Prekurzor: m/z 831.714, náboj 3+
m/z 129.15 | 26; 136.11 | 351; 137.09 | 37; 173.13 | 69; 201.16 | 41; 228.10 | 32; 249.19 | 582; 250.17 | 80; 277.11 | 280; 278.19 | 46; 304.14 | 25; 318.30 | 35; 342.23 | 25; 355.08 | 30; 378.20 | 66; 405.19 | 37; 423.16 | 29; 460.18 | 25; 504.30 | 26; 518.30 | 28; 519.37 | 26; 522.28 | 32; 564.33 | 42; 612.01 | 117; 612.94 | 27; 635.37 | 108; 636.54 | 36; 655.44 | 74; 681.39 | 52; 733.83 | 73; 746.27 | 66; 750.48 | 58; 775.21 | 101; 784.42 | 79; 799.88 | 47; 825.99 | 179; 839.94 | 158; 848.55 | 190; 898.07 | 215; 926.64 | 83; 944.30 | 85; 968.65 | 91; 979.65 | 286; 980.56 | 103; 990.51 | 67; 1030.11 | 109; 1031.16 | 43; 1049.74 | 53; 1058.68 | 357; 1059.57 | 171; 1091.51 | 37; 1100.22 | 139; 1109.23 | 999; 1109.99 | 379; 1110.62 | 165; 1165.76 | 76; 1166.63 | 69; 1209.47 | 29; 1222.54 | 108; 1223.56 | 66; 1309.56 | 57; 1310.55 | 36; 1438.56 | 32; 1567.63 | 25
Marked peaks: y5 at 564.33 | y6 at 635.37 | y6++ at 318.30 | y7 at 750.48 | y11 at 1222.54 | y11++ at 612.01 | y12 at 1309.56 | y12++ at 655.44 | y13 at 1438.56 | y14 at 1567.63 | y14++ at 784.42 | y15++ at 848.55 | y16++ at 898.07 | y17++ at 979.65 | y18++ at 1030.11 | y19++ at 1058.68 | y20++ at 1109.23 | b2 at 277.11 | b3 at 378.20 | b8 at 926.64 | y1-H2O at 129.15 | y14-H2O++ at 775.21 | b5-H2O at 518.30 | b20-H2O++ at 1091.51 | a2 at 249.19 | y20-H2O++ or b20++ at 1100.22 | parent-H2O+++ at 825.99 | immonium Y at 136.11 | y11 isotope at 1223.56 | y12 isotope at 1310.55
Best candidate: YLTGTYVQEESPEDMDAGGRFK (confidence 0.99)
Mods: none | Molecular formula: C108H161N27O39S | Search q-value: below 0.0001 | Measured neutral mass: 2492.120 Da

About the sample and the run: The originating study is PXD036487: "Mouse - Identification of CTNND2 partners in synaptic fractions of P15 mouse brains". The analysed material came from Mus musculus. Recorded for this sample: strain: Swiss; material: brain synaptic membrane fraction; time: postnatal day 15. Protein digestion was performed with trypsin. Acquisition: HCD on Orbitrap Fusion. Low-resolution MS/MS; allow 0.5 m/z on fragment masses.